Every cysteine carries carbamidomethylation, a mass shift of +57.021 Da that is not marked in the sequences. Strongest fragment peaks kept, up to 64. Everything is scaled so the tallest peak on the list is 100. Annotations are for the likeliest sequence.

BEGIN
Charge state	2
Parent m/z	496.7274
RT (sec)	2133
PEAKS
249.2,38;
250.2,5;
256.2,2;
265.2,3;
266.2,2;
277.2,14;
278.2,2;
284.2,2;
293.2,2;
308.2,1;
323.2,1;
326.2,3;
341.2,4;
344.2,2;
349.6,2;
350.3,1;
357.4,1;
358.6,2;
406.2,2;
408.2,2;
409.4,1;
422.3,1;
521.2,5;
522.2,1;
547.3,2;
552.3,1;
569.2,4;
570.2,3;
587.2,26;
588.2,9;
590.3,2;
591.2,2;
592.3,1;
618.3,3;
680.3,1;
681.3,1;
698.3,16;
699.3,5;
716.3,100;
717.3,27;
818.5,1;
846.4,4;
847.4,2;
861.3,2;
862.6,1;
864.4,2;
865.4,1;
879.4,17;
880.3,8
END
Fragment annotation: y3+ at 341.2, y5+ at 587.2, y6+ at 716.3, y6++ at 358.6, y7+ at 879.4, b2+ at 277.2, b4+ at 521.2, b7+ at 846.4, y5-H2O+ at 569.2, y6-H2O+ at 698.3, y6-H2O++ at 349.6, y7-H2O+ at 861.3, a2+ at 249.2, b4+ iso1 at 522.2, y5+ iso1 at 588.2, y6+ iso1 at 717.3, b7+ iso1 at 847.4, y7+ iso1 at 880.3
First choice: LYEDMGHK
Estimated confidence: 0.99
PTMs: none
Chemical formula: C43H65N11O14S
Error: -3.1 ppm
Explained intensity: 83%
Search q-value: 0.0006
Protein match: Dephospho-CoA kinase (coaE, Q6MIK8)
Residues: 101-108
Protein's organism: Bdellovibrio bacteriovorus
Neutral mass: 991.440 Da
Order not fixed by the main ion series: G6-H7

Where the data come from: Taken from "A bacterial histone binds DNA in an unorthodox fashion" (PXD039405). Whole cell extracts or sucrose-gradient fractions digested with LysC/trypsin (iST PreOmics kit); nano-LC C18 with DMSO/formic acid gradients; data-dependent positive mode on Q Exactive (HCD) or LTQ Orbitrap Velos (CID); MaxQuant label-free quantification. Experimental condition: organism: Bdellovibrio bacteriovorus; material: cells; extract: sucrose gradient top fraction (soluble cytosolic proteins); method: LTQ Orbitrap Velos, CID, 120 min stepped gradient. Digested with trypsin. For these spectra the fragmentation method was CID. Fragments were measured at unit resolution, so match them within 0.5 m/z.